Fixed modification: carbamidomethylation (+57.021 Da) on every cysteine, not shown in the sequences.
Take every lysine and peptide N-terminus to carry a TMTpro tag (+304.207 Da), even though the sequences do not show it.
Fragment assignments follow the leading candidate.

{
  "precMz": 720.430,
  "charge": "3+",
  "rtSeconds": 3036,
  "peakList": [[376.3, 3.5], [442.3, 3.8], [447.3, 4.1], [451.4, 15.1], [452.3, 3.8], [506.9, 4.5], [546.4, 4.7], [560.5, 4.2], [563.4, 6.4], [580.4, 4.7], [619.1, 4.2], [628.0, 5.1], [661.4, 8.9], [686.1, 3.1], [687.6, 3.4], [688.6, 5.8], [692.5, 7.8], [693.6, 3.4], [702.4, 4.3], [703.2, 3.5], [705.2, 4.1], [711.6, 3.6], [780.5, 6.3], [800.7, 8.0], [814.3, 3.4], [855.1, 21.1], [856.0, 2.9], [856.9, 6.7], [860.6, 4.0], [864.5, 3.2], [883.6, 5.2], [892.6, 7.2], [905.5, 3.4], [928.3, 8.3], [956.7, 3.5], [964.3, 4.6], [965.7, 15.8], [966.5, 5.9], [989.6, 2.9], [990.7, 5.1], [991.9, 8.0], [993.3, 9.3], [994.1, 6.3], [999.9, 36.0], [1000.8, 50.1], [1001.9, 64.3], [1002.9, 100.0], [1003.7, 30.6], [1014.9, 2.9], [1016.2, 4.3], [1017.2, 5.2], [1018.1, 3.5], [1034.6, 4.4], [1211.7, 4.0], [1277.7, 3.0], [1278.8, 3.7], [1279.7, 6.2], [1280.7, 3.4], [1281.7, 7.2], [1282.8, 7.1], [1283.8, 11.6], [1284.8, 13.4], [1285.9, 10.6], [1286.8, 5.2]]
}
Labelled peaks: {"451.4": "y1 +K", "883.6": "y2 +K", "628.0": "y5++ +ELE", "692.5": "y6++ +E", "800.7": "y8++ +SE", "892.6": "y10++ +AL", "376.3": "b1 +A", "447.3": "b2 +A", "560.5": "b3 +L", "905.5": "b6 +SEE", "1034.6": "b7 +E", "855.1": "b10++ +LEK", "452.3": "y1 13C"}
Putative peptide: AALSEEELEKK
Estimated probability: 90%
Runners-up: n/a
Modifications: only the fixed ones
Formula: C77[13C]21H166N16[15N]6O30
Calculated monoisotopic mass: 2158.2667 Da
Backbone bonds with an ion: 8 of 10
Protein's organism: Homo sapiens
Order taken from the database: S4-E5, L8-E9

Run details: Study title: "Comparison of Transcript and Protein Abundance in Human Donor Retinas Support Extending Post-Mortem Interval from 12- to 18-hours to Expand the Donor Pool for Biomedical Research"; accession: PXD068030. organism=Homo sapiens. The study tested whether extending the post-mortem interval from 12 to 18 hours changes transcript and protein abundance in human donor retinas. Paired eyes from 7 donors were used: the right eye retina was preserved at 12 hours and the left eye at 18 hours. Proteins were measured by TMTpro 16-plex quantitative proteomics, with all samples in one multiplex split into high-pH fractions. Recorded for this sample: material: retina (macular punch inferior to fovea); mixed in multiplex: post-mortem interval 12 h and 18 h, 7 donors; fraction: high pH fraction 26% acetonitrile. The sample was digested using trypsin. Acquisition: CID on Orbitrap Eclipse. Fragments were measured at unit resolution, so match them within 0.5 m/z.